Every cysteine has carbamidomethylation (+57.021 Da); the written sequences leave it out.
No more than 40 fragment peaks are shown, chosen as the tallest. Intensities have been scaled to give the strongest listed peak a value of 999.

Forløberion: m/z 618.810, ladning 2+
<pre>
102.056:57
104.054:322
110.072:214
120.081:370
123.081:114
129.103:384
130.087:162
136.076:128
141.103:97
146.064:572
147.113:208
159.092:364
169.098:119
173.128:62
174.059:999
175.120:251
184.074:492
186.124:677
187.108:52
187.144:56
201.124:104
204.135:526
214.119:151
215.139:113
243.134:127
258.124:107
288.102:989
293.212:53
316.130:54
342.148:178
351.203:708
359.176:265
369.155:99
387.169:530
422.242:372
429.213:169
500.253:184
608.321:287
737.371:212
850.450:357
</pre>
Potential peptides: {"[+42.0106]-MNVLEWAFGK": 0.99}
Chemical formula: C58H85N13O15S | Matched intensity: 83% | Backbone bonds with an ion: 9 of 9 | Protein: SNF7 family protein (NCU00435, Q7RXS4) | Location: 1-10 | Organism: Neurospora crassa
Matched peaks: 102.056 = imm E, 104.054 = imm M, 120.081 = imm F, 129.103 = y1-H2O+, 130.087 = y1-NH3+, 146.064 = a1+, 147.113 = y1+, 159.092 = imm W, 174.059 = b1+, 186.124 = y2-H2O+, 187.108 = y2-NH3+, 204.135 = y2+, 214.119 = int(NV), 215.139 = int(LE-CO), 243.134 = int(LE), 258.124 = int(WA), 288.102 = b2+, 316.130 = int(EW), 351.203 = y3+, 359.176 = a3+, 369.155 = b3-H2O+, 387.169 = b3+, 422.242 = y4+, 429.213 = int(LEW), 500.253 = b4+, 608.321 = y5+, 737.371 = y6+, 850.450 = y7+

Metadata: This sample is of Neurospora crassa origin. The sample: strain: FGSC 2489; genotype: wild type; medium: Vogel's salts, pre-grown on 2% sucrose; treatment: D-xylose; dose: 2 mM; time: 2 minute. The protease here was trypsin. For these measurements the instrument was Q Exactive.